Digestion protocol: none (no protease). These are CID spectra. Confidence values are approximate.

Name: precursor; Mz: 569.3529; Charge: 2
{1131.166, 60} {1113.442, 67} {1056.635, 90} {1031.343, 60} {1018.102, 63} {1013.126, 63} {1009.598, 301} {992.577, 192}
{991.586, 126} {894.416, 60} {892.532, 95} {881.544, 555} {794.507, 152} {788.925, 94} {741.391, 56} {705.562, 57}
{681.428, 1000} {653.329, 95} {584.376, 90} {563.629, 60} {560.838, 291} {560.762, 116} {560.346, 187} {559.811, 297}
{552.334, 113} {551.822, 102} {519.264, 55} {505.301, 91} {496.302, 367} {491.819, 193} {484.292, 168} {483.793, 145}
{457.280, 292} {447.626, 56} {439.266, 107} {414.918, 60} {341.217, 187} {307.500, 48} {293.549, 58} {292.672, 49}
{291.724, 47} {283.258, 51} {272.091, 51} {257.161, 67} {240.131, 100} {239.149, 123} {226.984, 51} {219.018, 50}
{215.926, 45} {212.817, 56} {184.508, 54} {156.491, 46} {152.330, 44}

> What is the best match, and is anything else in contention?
{"KQSLPPGLAVK": "99%"}

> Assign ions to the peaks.
681.428 (y7), 881.544 (y9), 496.302 (b10++), 1009.598 (y10), 457.280 (b4), 560.838 (precursor-NH3++), 992.577 (y10-NH3), 341.217 (y7++), 560.346 (precursor-H2O++), 794.507 (y8), 991.586 (b10), 239.149 (b2-H2O), 439.266 (b4-H2O), 240.131 (b2-NH3), 892.532 (b9), 505.301 (y10++), 584.376 (y6), 257.161 (b2)

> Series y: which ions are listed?
y6, y7, y8, y9 and y10.